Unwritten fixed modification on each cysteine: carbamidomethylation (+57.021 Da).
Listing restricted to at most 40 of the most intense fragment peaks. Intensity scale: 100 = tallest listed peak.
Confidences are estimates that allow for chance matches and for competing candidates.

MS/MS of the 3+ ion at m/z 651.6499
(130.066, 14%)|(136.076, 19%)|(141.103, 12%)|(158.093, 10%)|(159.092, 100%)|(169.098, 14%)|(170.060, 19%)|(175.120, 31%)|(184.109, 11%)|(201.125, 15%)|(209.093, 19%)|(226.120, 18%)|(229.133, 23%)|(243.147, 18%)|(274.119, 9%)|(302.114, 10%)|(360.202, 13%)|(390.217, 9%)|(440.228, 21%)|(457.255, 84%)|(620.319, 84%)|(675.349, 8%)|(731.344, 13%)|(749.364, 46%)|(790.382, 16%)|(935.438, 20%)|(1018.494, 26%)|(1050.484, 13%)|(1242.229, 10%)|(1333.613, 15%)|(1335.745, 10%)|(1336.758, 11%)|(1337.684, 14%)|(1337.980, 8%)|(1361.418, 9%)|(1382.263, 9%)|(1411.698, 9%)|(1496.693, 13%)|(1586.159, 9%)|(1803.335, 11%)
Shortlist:
1. NKFDGLDLDWEYPANR (confidence 99%)
Mods: none; Calculated monoisotopic mass: 1951.9064 Da; Bond coverage: 11 of 15; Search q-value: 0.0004
Interpreted peaks: 159.092 is imm W | 457.255 is y4 | 620.319 is y5 | 749.364 is y6 | 175.120 is y1 | 1018.494 is b9 | 229.133 is y4(2+) | 440.228 is y4-NH3 | 935.438 is y7 | 136.076 is imm Y | 226.120 is b2-NH3 | 243.147 is b2 | 790.382 is b7 | 1333.613 is b11 | 169.098 is int. PA | 360.202 is y3 | 1050.484 is y8 | 1496.693 is b12 | 731.344 is y6-H2O | 141.103 is int. PA-CO | 302.114 is int. DW | 158.093 is y1-NH3 | 274.119 is int. DW-CO | 390.217 is b3 | 675.349 is b6

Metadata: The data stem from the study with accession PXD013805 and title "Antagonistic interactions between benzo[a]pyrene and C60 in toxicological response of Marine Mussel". The specimen is from Mytilus galloprovincialis. Sample conditions: material: digestive gland. Proteolysis was carried out with trypsin. Instrument | LTQ Orbitrap Velos.